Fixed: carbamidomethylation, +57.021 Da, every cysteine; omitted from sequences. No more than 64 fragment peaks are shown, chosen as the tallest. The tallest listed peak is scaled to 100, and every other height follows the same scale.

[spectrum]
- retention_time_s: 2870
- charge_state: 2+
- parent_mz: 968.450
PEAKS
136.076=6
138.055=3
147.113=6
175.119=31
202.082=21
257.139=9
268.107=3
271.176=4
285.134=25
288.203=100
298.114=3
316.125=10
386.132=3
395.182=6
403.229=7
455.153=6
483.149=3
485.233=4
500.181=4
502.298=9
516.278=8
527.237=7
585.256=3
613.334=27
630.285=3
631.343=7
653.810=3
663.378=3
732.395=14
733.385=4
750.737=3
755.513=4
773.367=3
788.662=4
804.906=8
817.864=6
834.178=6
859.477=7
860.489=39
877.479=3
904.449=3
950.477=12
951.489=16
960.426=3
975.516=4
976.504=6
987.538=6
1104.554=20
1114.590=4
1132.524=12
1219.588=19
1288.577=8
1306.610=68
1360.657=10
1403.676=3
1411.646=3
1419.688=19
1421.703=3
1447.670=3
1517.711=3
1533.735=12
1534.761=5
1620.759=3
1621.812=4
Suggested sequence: SNNSNLSDEDKTEVDLR - near certain
Modifications: none
Elemental formula: C76H126N24O35
Monoisotopic mass: 1934.8817 Da
Explained intensity: 63%
Bonds covered: 15 of 16
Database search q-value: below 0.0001
Annotated peaks: 175.12 [y1], 288.20 [y2], 403.23 [y3], 502.30 [y4], 631.34 [y5], 732.40 [y6], 860.49 [y7], 975.52 [y8], 1104.55 [y9], 1219.59 [y10], 1306.61 [y11], 653.81 [y11(2+)], 1419.69 [y12], 1533.74 [y13], 1620.76 [y14], 202.08 [b2], 316.13 [b3], 630.29 [b6], 271.18 [y2-NH3], 613.33 [y5-H2O], 298.11 [b3-H2O], 386.13 [b4-NH3]

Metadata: In terms of species, the sample is from Schistosoma mansoni. Recorded for this sample: material: male head; time: adult, 45 days after mouse infection; sex: male. Cleavage enzyme: trypsin.